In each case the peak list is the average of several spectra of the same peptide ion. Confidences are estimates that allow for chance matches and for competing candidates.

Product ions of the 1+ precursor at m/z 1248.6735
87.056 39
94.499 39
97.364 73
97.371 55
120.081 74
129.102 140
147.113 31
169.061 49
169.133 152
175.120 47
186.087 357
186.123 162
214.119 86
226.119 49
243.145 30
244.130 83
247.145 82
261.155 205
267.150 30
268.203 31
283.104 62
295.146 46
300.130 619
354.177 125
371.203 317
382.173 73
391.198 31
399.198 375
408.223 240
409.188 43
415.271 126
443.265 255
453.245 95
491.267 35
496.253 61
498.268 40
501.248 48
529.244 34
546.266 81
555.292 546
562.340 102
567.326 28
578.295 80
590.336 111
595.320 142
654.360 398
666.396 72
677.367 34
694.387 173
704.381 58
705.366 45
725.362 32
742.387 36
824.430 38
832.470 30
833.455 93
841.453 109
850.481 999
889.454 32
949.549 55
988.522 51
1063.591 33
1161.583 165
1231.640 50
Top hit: GQNVPVVFFNK (prob. 99%)
PTMs: none; Chemical formula: C59H89N15O15; Protein match: D-galactose/methyl-galactoside binding periplasmic protein MglB (mglB, P0AEE5); Protein positions: 105-115; Order not shown by the fragments: G1-Q2
What each peak is:
- y1, 147.113
- y2, 261.155
- y3, 408.223
- y4, 555.292
- y5, 654.360
- y7, 850.481
- y8, 949.549
- y9, 1063.591
- b2, 186.087
- b3, 300.130
- b4, 399.198
- b5, 496.253
- b6, 595.320
- b7, 694.387
- b8, 841.453
- b9, 988.522
- y1-H2O, 129.102
- y2-H2O, 243.145
- y7-NH3, 833.455
- b6-NH3, 578.295
- b7-NH3, 677.367
- b8-NH3, 824.430
- a4, 371.203
- a6, 567.326
- a7, 666.396
- precursor-NH3, 1231.640
- internal-NV-CO, 186.123
- internal-NV, 214.119
- internal-VF, 247.145
- internal-FF-CO, 267.150
- internal-FF, 295.146
- internal-FFN, 409.188
- internal-PVVF, 443.265
- internal-PVVFF, 590.336
- internal-PVVFFN, 704.381
- imm N, 87.056
- imm F, 120.081

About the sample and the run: The sample was prepared from Escherichia coli. Frag. method: HCD.